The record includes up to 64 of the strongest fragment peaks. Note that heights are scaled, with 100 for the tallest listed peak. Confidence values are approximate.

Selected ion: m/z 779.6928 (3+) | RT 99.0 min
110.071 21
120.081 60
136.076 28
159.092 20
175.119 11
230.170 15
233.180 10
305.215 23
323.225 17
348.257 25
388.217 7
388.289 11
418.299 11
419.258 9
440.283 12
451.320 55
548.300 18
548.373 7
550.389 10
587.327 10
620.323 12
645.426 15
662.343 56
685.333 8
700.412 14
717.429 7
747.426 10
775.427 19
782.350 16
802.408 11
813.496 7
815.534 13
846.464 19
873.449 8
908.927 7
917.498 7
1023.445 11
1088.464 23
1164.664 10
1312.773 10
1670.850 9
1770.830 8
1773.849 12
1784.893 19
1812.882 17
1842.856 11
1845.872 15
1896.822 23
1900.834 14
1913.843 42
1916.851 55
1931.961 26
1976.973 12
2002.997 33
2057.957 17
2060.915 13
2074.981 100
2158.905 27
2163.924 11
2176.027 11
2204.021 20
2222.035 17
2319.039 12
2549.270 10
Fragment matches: 120.081 [immonium F], 305.215 [cleaved tag], 419.258 [b1], 548.300 [b2], 662.343 [b3], 775.427 [b4], 846.464 [b5], 917.498 [b6], 2057.957 [b15-NH3], 2074.981 [b15], 2176.027 [a16], 2204.021 [b16]
Peptide call: (tmtpro)-NENLAANFLLQQNFDED with a calcium ion in place of two protons (+37.947 Da); the site is not settled
P(correct): 0.90
Other possibilities: none close
Organism: Rattus norvegicus

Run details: This sample is of Rattus norvegicus origin. The proteins were cleaved with trypsin. Instrument: Q Exactive HF.